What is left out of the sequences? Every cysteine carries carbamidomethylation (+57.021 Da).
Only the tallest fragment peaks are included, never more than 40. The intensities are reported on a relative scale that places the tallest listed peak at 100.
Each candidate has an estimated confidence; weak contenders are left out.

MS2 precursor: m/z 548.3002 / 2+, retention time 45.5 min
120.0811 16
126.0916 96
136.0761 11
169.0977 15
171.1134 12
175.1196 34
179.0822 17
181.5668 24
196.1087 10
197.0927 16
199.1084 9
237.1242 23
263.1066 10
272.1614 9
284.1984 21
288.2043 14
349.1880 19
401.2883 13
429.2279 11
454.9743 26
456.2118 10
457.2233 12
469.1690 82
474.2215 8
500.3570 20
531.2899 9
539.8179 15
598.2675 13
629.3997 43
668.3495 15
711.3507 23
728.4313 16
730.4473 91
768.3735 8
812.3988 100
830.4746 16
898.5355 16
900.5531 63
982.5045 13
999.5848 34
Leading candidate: LK(+42.01)TIEMYR
Reliability: secure, 99%
Mods: acetylation on K2 | Mass error: +5.9 ppm | Cleavages seen: 5 of 7 | Source protein: Chitin synthase regulator SKT5 (SKT5, P34226) | Protein positions: 196-203 | Taxon: Saccharomyces cerevisiae | Order not shown by the fragments: E5-Y7
Peak annotations: immonium K(ac)-NH3 (126.09), immonium Y (136.08), y(1) (175.12), b(2) (284.20), y(4) (598.27), y(5) (711.35), y(6) (812.40), y(7) (982.50)

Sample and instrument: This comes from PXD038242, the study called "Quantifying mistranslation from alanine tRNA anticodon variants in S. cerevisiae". In terms of species, the sample is from Saccharomyces cerevisiae. Sample details: material: cells; medium: medium lacking leucine and uracil. Protease for the digest: trypsin. The measurements used Orbitrap Eclipse as the mass spectrometer and HCD for fragmentation.